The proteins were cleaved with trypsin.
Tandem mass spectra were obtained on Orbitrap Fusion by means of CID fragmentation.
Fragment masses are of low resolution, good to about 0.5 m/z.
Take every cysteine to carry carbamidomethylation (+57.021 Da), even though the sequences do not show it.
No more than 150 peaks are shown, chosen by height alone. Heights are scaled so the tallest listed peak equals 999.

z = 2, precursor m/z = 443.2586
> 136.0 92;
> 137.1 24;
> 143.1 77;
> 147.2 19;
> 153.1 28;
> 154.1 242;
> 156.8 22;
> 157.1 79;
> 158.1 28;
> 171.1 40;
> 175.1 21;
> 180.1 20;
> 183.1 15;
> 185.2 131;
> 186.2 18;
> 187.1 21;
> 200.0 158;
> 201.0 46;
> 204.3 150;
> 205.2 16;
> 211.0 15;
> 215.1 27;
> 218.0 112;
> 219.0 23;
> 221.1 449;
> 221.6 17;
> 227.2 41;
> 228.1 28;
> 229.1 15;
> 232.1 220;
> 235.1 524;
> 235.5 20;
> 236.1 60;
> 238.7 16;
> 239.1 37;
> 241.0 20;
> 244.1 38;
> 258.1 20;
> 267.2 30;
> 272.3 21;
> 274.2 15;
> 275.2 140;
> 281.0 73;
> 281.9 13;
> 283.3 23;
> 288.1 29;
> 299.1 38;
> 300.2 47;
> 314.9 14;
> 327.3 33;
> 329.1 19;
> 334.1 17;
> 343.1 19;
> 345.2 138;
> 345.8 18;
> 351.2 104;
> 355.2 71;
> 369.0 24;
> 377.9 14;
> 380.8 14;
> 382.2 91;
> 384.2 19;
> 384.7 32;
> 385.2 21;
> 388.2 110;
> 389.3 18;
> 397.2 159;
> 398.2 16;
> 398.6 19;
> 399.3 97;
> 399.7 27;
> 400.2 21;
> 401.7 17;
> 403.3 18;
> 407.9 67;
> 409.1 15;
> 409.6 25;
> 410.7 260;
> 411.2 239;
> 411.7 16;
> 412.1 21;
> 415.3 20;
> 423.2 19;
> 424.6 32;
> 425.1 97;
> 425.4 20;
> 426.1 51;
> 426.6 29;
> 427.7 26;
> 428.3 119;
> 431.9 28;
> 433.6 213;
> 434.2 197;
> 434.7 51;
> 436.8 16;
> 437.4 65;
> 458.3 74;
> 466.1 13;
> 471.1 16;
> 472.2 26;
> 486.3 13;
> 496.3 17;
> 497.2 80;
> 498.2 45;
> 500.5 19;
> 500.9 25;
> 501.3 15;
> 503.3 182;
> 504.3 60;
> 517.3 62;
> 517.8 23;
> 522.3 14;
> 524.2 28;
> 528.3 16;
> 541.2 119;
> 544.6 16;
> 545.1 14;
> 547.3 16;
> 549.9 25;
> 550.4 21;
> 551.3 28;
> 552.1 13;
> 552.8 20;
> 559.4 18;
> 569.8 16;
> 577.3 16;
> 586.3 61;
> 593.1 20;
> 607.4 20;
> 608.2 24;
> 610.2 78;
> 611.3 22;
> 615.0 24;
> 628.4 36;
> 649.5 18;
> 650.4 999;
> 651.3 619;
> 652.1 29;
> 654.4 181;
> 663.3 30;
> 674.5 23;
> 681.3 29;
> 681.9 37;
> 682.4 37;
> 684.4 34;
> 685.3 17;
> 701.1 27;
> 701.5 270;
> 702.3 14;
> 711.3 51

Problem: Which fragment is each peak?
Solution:
175.1	y1
232.1	y2
345.2	y3
458.3	y4
586.3	y5
701.5	y6
351.2	y6²⁺
185.2	b2
300.2	b3
428.3	b4
541.2	b5
654.4	b6
711.3	b7
411.2	b4-NH3
524.2	b5-NH3
434.2	precursor-H2O²⁺
702.3	y6 isotope

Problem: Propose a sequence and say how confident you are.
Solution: ALDQLLGR [0.99]

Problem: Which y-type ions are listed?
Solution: y1, y2, y3, y4, y5 and y6.

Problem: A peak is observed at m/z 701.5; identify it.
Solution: m/z 701.5: y6, the last 6 residues (DQLLGR), charge 1+.